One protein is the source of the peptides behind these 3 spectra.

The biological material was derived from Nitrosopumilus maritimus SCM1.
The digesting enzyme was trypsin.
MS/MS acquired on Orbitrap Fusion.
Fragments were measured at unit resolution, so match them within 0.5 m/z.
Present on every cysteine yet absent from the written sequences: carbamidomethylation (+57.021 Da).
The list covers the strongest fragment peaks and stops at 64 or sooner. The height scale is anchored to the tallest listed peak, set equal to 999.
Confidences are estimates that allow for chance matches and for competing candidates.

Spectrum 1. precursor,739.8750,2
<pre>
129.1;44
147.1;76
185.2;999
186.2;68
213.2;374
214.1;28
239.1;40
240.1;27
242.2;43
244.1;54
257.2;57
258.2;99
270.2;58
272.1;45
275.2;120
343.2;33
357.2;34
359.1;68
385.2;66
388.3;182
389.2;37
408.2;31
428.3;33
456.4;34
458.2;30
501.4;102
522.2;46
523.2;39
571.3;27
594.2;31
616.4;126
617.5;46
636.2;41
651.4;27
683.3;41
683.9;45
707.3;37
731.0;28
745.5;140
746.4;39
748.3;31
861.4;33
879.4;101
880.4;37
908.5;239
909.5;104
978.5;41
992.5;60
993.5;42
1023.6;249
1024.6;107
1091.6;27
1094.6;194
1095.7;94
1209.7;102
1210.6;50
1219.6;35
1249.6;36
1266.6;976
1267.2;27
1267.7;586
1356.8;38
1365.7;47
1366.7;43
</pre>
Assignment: LVGDADYEDIIQK
Posterior probability: 99%
Peak annotations:
- y1-H2O, 129.1
- y1, 147.1
- a2, 185.2
- b2, 213.2
- a3, 242.2
- y2-H2O, 257.2
- y2-NH3, 258.2
- b3, 270.2
- y2, 275.2
- a4, 357.2
- b4, 385.2
- y3, 388.3
- y3 isotope, 389.2
- a5, 428.3
- b5, 456.4
- y4, 501.4
- b6, 571.3
- y5, 616.4
- y5 isotope, 617.5
- y12++, 683.3
- precursor-H2O++, 731.0
- y6, 745.5
- y6 isotope, 746.4
- y7, 908.5
- y7 isotope, 909.5
- b9, 978.5
- y8, 1023.6
- y8 isotope, 1024.6
- b10, 1091.6
- y9, 1094.6
- y9 isotope, 1095.7
- y10, 1209.7
- y10 isotope, 1210.6
- y11-NH3, 1249.6
- y11, 1266.6
- y12, 1365.7
- y12 isotope, 1366.7

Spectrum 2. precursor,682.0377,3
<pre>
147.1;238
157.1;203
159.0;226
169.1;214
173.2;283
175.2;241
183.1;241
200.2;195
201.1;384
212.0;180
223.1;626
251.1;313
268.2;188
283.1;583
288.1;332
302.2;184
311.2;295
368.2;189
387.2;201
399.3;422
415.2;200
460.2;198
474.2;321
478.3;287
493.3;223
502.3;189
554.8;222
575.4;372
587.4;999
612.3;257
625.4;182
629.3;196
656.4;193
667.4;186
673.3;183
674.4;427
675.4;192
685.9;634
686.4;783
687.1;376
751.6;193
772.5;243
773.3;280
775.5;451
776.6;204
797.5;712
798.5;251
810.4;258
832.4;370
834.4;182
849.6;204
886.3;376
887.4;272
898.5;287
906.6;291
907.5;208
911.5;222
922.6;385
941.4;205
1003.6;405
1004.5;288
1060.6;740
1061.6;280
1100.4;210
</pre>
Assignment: ASFATPVPGGVGPMTVAMLLK
Posterior probability: 99%
Peak annotations:
- y1, 147.1
- b2, 159.0
- b5-H2O, 460.2
- b5, 478.3
- y5 or b6, 575.4
- b7-H2O or y6-H2O, 656.4
- y6, 674.4
- y6 isotope, 675.4
- y14++ or b15++, 685.9
- y7, 775.5
- y7 isotope, 776.6
- b9-H2O, 810.4
- y17++, 834.4
- y8, 906.6
- y8 isotope, 907.5
- y9, 1003.6
- y9 isotope, 1004.5
- y10, 1060.6
- y10 isotope, 1061.6

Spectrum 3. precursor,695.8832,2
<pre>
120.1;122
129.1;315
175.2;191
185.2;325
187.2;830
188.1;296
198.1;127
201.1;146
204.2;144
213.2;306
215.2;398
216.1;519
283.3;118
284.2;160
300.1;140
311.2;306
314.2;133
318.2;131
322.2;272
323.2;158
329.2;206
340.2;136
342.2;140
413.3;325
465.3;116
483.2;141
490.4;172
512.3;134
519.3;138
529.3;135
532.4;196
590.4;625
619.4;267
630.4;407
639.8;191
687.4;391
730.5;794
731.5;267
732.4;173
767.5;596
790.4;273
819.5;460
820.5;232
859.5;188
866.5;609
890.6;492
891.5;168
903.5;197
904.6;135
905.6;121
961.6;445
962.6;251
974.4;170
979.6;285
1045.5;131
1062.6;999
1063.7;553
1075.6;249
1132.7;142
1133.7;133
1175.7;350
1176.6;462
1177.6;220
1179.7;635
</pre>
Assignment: NTITAASLSSQIGK
Posterior probability: 99%
Peak annotations:
- y1-H2O, 129.1
- y2-NH3, 187.2
- b2-H2O, 198.1
- y2, 204.2
- b2, 216.1
- b3-H2O, 311.2
- b3, 329.2
- b4-NH3, 413.3
- b5-H2O, 483.2
- y5, 532.4
- y6, 619.4
- y8, 819.5
- y8 isotope, 820.5
- b9, 859.5
- y9, 890.6
- y9 isotope, 891.5
- y10, 961.6
- y10 isotope, 962.6
- y11, 1062.6
- y11 isotope, 1063.7
- y12, 1175.7

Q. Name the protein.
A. Bifunctional protein FolD (folD, A9A4N5).

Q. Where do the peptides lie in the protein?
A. LVGDADYEDIIQK (240-252), ASFATPVPGGVGPMTVAMLLK (253-273), NTITAASLSSQIGK (274-287).

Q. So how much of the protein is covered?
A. 48/287 residues (17%).